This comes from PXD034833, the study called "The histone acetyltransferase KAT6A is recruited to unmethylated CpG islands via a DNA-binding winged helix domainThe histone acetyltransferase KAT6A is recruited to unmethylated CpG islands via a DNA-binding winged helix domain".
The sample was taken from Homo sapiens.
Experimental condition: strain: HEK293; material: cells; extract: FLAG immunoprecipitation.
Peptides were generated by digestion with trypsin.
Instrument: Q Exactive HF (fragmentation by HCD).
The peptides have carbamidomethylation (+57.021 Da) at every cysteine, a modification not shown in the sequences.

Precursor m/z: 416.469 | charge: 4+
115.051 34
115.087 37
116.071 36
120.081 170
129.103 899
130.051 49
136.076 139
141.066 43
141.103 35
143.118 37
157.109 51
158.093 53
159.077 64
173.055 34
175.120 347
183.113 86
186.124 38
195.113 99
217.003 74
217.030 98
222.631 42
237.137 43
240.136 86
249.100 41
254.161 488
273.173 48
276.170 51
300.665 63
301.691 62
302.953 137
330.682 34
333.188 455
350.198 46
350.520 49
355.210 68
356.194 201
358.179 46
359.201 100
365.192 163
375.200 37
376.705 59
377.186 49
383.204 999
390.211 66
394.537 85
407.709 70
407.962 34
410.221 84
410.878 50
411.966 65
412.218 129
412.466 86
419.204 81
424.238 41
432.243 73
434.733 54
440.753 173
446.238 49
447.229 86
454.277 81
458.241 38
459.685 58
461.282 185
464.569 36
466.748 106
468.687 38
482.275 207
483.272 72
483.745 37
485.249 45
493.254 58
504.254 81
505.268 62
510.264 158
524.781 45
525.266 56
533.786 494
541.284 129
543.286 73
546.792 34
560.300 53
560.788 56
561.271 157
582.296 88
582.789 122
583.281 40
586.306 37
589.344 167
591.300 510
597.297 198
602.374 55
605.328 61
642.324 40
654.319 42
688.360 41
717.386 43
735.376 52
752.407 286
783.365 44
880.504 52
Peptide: RPEVDGEKYQKGTR (0.99)
Mods: none | Calculated mass: 1661.8485 Da | Intensity explained: 60% | Protein match: Small ribosomal subunit protein bS1m (MRPS28, Q9Y2Q9) | Location: 126-139 | Species: Homo sapiens
Ion assignments: 136.08 is imm(Y), 141.07 is internal-GT-H2O, 157.11 is y1-H2O, 158.09 is y1-NH3, 159.08 is internal-GT, 173.06 is internal-DG, 175.12 is y1, 186.12 is internal-KG, 222.63 is y4-NH3++, 237.14 is b2-NH3, 254.16 is b2, 276.17 is y2, 333.19 is y3, 355.21 is a3, 356.19 is y9+++, 365.19 is b3-H2O, 376.71 is y6++, 383.20 is b3, 394.54 is y10+++, 411.97 is precursor-H2O++++, 412.22 is precursor-NH3++++, 412.47 is precursor-NH3++++ iso1, 432.24 is y7-NH3++, 440.75 is y7++, 447.23 is b8-H2O++, 454.28 is a4, 461.28 is y4, 482.28 is b4, 505.27 is y8++, 524.78 is y9-H2O++, 525.27 is y9-NH3++, 533.79 is y9++, 582.30 is y10-H2O++, 582.79 is y10-NH3++, 589.34 is y5, 591.30 is y10++, 597.30 is b5, 654.32 is b6, 735.38 is y6-NH3, 752.41 is y6, 783.37 is b7, 880.50 is y7